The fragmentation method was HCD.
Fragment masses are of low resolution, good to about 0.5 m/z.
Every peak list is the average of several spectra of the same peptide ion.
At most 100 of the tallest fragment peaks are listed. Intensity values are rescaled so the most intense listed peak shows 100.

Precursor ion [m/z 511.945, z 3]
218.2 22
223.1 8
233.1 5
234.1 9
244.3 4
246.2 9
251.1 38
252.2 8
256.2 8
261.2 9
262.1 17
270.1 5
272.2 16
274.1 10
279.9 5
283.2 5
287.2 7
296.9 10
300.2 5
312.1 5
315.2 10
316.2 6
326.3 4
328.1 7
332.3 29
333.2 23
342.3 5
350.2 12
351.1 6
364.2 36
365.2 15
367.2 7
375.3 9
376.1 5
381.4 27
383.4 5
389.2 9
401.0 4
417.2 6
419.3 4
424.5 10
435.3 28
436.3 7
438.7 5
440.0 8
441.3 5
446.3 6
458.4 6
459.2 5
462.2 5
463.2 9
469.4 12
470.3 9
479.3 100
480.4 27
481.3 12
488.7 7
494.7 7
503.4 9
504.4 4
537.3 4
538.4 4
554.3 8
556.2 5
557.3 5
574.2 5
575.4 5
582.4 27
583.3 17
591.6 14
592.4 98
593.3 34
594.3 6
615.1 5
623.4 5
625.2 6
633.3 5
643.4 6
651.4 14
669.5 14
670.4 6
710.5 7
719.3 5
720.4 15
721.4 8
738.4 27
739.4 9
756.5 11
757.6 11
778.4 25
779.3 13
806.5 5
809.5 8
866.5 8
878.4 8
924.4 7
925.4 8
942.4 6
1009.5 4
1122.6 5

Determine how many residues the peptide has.
It has 13 residues.

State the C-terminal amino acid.
Lysine, written K.

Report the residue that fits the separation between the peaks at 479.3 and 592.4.
The gap amounts to 113.1; the matching residue is leucine or isoleucine (L/I) at residue mass 113.1.

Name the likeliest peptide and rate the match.
LHLAFSSWLFNAK
Estimated probability: 99%
Other possibilities: nothing close

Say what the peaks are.
218.2 -> y2; 223.1 -> a2; 251.1 -> b2; 296.9 -> y5++; 315.2 -> y3-NH3; 332.3 -> y3; 364.2 -> b3; 435.3 -> b4; 436.3 -> b4 isotope; 479.3 -> y4; 480.4 -> y4 isotope; 582.4 -> b5; 592.4 -> y5; 593.3 -> y5 isotope; 651.4 -> b6-H2O; 669.5 -> b6; 670.4 -> b6 isotope; 756.5 -> b7; 778.4 -> y6; 779.3 -> y6 isotope; 942.4 -> b8